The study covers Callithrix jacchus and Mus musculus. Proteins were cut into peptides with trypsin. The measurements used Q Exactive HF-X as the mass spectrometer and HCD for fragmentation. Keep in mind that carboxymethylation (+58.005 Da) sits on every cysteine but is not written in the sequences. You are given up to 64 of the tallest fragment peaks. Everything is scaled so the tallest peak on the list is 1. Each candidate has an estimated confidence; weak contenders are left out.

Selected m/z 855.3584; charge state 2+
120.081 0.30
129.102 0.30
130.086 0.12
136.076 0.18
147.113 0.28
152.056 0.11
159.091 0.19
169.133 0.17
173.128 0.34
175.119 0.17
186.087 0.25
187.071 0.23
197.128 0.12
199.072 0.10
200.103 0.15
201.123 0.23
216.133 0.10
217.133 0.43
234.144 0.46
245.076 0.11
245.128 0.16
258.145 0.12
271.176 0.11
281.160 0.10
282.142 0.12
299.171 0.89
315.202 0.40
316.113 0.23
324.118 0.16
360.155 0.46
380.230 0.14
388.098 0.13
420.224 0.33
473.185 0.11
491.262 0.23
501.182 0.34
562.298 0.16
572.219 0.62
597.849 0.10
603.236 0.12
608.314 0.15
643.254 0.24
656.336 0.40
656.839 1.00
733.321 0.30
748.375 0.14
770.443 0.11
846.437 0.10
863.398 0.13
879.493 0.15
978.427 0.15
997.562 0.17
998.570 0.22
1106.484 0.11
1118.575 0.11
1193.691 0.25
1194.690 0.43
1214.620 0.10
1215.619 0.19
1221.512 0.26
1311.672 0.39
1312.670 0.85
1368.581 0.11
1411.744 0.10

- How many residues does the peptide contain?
  Its length is 14 residues.

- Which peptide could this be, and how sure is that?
  EDPFDQDDWAAWSK
Confidence in the match: 99%
Other contenders: none

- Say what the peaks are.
  120.081,imm. F
129.102,y1-H2O
130.086,y1-NH3
147.113,y1
159.091,imm. W
216.133,y2-H2O
234.144,y2
245.076,b2
324.118,b3-H2O
360.155,internal DPF
420.224,y3
491.262,y4
562.298,y5
603.236,internal PFDQD
733.321,y12++
748.375,y6
863.398,y7
978.427,y8
1106.484,y9
1221.512,y10
1368.581,y11

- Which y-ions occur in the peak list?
  y1, y2, y3, y4, y5, y6, y7, y8, y9, y10, y11 and y12.